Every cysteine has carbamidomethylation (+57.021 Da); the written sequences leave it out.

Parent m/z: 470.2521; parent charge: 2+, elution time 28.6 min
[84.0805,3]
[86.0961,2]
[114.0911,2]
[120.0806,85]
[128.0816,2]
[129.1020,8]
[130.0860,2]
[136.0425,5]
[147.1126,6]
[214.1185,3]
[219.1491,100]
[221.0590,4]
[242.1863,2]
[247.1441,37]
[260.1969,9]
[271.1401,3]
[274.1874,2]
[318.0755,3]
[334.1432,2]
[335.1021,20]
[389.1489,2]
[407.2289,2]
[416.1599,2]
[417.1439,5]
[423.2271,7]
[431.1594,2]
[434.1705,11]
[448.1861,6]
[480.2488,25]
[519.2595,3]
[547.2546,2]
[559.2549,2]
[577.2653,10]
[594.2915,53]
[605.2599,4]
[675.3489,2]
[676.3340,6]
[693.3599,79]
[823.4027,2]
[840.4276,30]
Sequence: VFVNGM[+31.9898]LK (highly likely)
PTMs: dioxidation on M6
Monoisotopic mass: 938.4895 Da
Mass error: +0.1 ppm
Explained intensity: 93%
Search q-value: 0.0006
Measured neutral mass: 938.490 Da
Order not fixed by the main ion series: none
Fragment matches:
147.1126  y1 +K
260.1969  y2 +L
423.2271  y3 +M[+31.9898]
480.2488  y4 +G
594.2915  y5 +N
693.3599  y6 +V
840.4276  y7 +F
247.1441  b2 +VF
129.1020  y1-H2O
130.0860  y1-NH3
242.1863  y2-H2O
577.2653  y5-NH3
676.3340  y6-NH3
823.4027  y7-NH3
219.1491  a2
214.1185  VN internal
221.0590  GM[+31.9898] internal
271.1401  VNG internal
334.1432  GM[+31.9898]L internal
335.1021  NGM[+31.9898] internal
434.1705  VNGM[+31.9898] internal
448.1861  NGM[+31.9898]L internal
84.0805  imm(K-NH3)
86.0961  imm(L/I)
120.0806  imm(F)

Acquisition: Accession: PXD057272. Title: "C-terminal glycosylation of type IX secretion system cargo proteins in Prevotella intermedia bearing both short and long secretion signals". Organism: Prevotella intermedia ATCC 25611 = DSM 20706. Experimental condition: strain: ATCC 25611; medium: brain-heart infusion and tryptic soy broth with hemin, vitamin K and cysteine; time: 24 h growth. Enzyme used for proteolysis: trypsin. Instrument for these spectra: Orbitrap Fusion Lumos.